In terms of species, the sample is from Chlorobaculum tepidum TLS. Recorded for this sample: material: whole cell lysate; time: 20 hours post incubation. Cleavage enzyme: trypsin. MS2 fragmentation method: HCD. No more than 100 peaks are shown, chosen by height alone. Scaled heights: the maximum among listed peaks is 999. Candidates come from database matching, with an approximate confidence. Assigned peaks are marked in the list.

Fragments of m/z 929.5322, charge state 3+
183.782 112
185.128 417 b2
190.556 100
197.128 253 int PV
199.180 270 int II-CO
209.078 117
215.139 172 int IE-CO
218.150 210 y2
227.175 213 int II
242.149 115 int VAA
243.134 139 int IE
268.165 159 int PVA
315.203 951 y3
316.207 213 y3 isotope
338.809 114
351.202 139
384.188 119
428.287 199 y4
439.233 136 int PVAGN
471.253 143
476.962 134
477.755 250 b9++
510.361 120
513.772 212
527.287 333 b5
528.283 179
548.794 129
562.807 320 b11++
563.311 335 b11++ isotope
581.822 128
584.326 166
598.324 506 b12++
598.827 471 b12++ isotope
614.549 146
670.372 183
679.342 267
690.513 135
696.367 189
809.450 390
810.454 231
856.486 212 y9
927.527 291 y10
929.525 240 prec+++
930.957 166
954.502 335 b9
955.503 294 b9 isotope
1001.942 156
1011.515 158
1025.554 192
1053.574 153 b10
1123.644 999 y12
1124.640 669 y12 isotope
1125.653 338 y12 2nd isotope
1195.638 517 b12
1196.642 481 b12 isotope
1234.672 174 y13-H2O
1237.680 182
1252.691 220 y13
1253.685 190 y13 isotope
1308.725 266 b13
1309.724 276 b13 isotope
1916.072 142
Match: AIVNENKGQVAAIIIEPVAGNTGVIPAK [confident, 99%]
Mods: none | Elemental formula: C124H212N34O38 | Cleavages seen: 14 of 27 | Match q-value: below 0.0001 | Protein match: Glutamate-1-semialdehyde 2,1-aminomutase (hemL, Q8KAQ7) | Order taken from the database: A1-I2, V3-E5, N6-Q9, P17-V18, G20-V24, A27-K28